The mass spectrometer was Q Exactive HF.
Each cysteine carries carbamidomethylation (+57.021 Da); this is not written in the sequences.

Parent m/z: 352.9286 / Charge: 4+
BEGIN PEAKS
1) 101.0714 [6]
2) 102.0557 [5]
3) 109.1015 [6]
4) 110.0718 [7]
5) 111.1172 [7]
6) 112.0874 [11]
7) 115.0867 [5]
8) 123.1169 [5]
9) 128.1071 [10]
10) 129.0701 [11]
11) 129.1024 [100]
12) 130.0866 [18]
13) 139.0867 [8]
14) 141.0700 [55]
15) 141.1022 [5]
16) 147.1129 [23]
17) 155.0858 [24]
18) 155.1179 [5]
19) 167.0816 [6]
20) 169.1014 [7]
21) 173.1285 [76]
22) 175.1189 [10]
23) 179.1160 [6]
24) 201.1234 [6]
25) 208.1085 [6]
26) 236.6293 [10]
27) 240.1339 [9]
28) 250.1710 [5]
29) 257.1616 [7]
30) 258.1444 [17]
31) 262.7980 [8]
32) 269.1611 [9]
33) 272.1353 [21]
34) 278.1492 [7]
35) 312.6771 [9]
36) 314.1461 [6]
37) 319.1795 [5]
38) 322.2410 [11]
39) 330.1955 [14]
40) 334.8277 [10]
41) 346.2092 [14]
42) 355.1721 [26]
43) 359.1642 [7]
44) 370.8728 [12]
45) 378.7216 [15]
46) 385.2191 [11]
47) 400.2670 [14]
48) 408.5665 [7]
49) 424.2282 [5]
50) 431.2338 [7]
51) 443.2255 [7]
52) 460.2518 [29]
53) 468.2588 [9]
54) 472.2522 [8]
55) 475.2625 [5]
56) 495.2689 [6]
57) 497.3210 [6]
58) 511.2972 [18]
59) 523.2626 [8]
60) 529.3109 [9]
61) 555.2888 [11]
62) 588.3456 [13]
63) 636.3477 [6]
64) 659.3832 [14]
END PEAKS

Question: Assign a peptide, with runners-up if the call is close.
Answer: SIRDT(+79.97)PAKNAQK
ID confidence: confident
Other contenders: none

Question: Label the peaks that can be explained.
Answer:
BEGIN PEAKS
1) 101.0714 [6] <imm Q>
2) 102.0557 [5] <?>
3) 109.1015 [6] <?>
4) 110.0718 [7] <?>
5) 111.1172 [7] <?>
6) 112.0874 [11] <imm R-NH3>
7) 115.0867 [5] <?>
8) 123.1169 [5] <?>
9) 128.1071 [10] <?>
10) 129.0701 [11] <?>
11) 129.1024 [100] <y1-H2O>
12) 130.0866 [18] <y1-NH3>
13) 139.0867 [8] <?>
14) 141.0700 [55] <?>
15) 141.1022 [5] <?>
16) 147.1129 [23] <y1>
17) 155.0858 [24] <?>
18) 155.1179 [5] <?>
19) 167.0816 [6] <?>
20) 169.1014 [7] <?>
21) 173.1285 [76] <a2>
22) 175.1189 [10] <?>
23) 179.1160 [6] <b3++>
24) 201.1234 [6] <b2>
25) 208.1085 [6] <?>
26) 236.6293 [10] <b4++>
27) 240.1339 [9] <?>
28) 250.1710 [5] <?>
29) 257.1616 [7] <y2-H2O>
30) 258.1444 [17] <y2-NH3>
31) 262.7980 [8] <?>
32) 269.1611 [9] <?>
33) 272.1353 [21] <?>
34) 278.1492 [7] <b5-H3PO4++>
35) 312.6771 [9] <?>
36) 314.1461 [6] <int NAQ>
37) 319.1795 [5] <?>
38) 322.2410 [11] <?>
39) 330.1955 [14] <y6++>
40) 334.8277 [10] <?>
41) 346.2092 [14] <y3>
42) 355.1721 [26] <b9+++>
43) 359.1642 [7] <?>
44) 370.8728 [12] <?>
45) 378.7216 [15] <y7++>
46) 385.2191 [11] <int IRD>
47) 400.2670 [14] <?>
48) 408.5665 [7] <?>
49) 424.2282 [5] <?>
50) 431.2338 [7] <?>
51) 443.2255 [7] <y4-NH3>
52) 460.2518 [29] <y4>
53) 468.2588 [9] <?>
54) 472.2522 [8] <b4>
55) 475.2625 [5] <?>
56) 495.2689 [6] <?>
57) 497.3210 [6] <?>
58) 511.2972 [18] <?>
59) 523.2626 [8] <?>
60) 529.3109 [9] <?>
61) 555.2888 [11] <b5-H3PO4>
62) 588.3456 [13] <y5>
63) 636.3477 [6] <?>
64) 659.3832 [14] <y6>
END PEAKS

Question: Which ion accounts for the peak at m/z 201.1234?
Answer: What appears at m/z 201.1234 is b2, namely the first 2 residues (SI), charge 1+.

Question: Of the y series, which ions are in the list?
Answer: y1, y3, y4, y5, y6 and y7.